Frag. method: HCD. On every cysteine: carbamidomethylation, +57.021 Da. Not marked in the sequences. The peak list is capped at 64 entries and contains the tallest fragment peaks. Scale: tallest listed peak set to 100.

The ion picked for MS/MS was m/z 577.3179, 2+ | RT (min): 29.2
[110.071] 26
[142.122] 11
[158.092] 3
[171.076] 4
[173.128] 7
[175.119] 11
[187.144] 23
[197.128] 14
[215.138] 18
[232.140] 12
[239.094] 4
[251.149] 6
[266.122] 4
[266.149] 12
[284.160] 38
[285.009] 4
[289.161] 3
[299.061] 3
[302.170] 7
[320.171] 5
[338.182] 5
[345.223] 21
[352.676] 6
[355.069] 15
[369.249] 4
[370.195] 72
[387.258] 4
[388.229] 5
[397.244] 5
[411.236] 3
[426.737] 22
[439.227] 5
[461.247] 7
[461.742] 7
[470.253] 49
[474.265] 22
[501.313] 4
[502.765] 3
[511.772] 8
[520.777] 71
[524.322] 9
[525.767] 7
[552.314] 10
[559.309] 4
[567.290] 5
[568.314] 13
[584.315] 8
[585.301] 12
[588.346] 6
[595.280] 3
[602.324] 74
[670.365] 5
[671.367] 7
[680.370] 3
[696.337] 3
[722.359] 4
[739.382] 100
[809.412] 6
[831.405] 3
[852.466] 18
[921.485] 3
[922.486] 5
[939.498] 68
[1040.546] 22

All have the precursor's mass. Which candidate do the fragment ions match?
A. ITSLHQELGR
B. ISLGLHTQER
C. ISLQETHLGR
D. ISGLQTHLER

Option A.

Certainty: confident, 99%
Peak identities:
739.382: y6
602.324: y5
370.195: y6^2+
520.777: y9^2+
939.498: y8
470.253: y8^2+
284.160: b3-H2O
110.071: immonium H
187.144: a2
426.737: y7^2+
474.265: y4
1040.546: y9
345.223: y3
215.138: b2
852.466: y7
197.128: b2-H2O
568.314: precursor-H2O^2+
585.301: y5-NH3
232.140: y2
175.119: y1
552.314: b5
511.772: y9-H2O^2+
584.315: y5-H2O
302.170: b3
461.247: y8-H2O^2+
461.742: y8-NH3^2+
809.412: b7
251.149: internal LH
338.182: internal SLH
439.227: internal TSLH
397.244: b4-H2O
320.171: internal SLH-H2O
722.359: y6-NH3
266.122: internal HQ
158.092: y1-NH3
680.370: b6
921.485: y8-H2O